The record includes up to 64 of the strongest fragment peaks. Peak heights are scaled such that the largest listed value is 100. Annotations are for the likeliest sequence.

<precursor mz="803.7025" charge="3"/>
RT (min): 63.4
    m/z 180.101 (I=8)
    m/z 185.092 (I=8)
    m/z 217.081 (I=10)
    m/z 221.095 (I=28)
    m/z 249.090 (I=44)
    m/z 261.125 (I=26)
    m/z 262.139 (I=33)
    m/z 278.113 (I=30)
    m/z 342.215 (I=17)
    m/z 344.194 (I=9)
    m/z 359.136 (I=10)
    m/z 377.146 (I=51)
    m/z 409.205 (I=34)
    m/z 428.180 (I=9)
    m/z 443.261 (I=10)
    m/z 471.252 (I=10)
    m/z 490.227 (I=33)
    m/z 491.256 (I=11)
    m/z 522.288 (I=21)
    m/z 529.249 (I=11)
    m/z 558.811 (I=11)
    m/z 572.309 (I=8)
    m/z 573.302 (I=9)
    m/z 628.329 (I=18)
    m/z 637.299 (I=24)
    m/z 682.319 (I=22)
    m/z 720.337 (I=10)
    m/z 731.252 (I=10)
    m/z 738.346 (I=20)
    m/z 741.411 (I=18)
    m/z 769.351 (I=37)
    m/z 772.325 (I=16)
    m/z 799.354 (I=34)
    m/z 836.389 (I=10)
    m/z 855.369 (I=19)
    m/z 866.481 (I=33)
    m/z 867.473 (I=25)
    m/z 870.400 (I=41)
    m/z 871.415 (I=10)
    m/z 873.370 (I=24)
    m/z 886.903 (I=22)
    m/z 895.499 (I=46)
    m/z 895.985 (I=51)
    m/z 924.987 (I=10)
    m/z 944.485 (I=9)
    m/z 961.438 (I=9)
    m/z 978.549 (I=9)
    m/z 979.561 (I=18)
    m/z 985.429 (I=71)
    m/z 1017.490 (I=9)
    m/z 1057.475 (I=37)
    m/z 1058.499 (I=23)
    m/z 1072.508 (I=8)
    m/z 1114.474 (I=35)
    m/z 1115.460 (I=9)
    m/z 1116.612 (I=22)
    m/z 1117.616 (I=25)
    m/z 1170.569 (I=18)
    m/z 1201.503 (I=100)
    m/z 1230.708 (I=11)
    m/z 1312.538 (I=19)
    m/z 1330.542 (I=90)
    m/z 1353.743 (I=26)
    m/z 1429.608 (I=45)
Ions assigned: 185.09 = b2-CH4SO, 217.08 = int. ES, 221.10 = a2, 249.09 = b2, 262.14 = y2, 342.22 = int. K[GG]V, 344.19 = int. TK[GG], 359.14 = b3-H2O, 377.15 = b3, 409.21 = y3, 443.26 = int. TK[GG]V, 471.25 = int. K[GG]VE, 490.23 = b4, 491.26 = int. FTK[GG], 522.29 = y4, 573.30 = b5-CH4SO, 637.30 = b5, 682.32 = y5, 720.34 = b6-H2O, 738.35 = b6, 769.35 = y6, 836.39 = y13++, 870.40 = y7, 886.90 = y14++, 985.43 = y8, 1072.51 = y17-NH3++, 1114.47 = y9, 1201.50 = y10, 1312.54 = y11-H2O, 1330.54 = y11, 1429.61 = y12
Possible sequences:
1) M[Oxidation]TQLFTK[GG]VESEDTSC[Carbamidomethyl]LFDK (0.99)
Elemental formula: C102H161N25O38S2; Theoretical neutral mass: 2408.0876 Da; Precursor mass error: -0.8 ppm; Bond coverage: 16 of 18; From protein: Hypoxia-inducible factor 1-alpha (Hif1a, Q61221); Residues: 371-389; Species: Mus musculus; Order taken from the database: M1-T2, D18-K19

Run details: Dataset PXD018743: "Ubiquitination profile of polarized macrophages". The sample originates from Mus musculus. Recorded for this sample: material: macrophages; treatment: vehicle (PBS); extract: K-ε-GG ubiquitin remnant peptide enrichment. Digestion enzyme: trypsin. Which instrument and fragmentation? Q Exactive and HCD.